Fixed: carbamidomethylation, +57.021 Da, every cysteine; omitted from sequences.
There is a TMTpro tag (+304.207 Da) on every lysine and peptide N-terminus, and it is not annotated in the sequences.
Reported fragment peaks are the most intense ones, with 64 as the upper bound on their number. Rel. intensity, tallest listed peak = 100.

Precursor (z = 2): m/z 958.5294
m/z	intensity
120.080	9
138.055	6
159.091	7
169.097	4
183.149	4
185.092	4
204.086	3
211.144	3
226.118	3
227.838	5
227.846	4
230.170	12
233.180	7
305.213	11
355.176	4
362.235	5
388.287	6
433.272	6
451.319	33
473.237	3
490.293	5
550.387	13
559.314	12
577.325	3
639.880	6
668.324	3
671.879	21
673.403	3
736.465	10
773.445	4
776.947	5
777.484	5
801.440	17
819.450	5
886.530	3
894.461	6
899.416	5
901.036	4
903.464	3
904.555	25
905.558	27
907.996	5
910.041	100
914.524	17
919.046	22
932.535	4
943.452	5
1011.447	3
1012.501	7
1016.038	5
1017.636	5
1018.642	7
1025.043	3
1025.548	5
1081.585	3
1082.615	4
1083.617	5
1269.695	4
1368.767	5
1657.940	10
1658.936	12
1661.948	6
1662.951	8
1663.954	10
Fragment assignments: y1 451.319 | y2 550.387 | y3 736.465 | y5 904.555 | y6 1017.636 | b1 362.235 | b2 433.272 | b3 490.293 | b6 899.416 | b7 1012.501 | b4-H3PO4 559.314 | b6-H3PO4 801.440 | b7-H3PO4 914.524 | b9-H3PO4 1082.615 | int(PAW) 355.176 | immonium W 159.091 | intact tag 305.213 | y5 isotope 905.558 | b9-H3PO4 isotope 1083.617
First choice: GAGS[+79.9663]LELPAWVK [firm, 99%]
Mass error: -1.2 ppm | Share of listed intensity explained: 38% | Source protein: Paralemmin-3 (PALM3, A6NDB9) | Position in protein: 257-268 | Organism: Homo sapiens | Residues whose order the peaks leave open: S4-E6, P8-A9

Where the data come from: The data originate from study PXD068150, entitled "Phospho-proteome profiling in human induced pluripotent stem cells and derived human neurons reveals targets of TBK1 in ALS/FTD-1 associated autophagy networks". Sample from Homo sapiens. Sample conditions: method: TMTpro 18-plex, Orbitrap HCD MS2. The proteins underwent trypsin digestion. Ion dissociation was performed by HCD.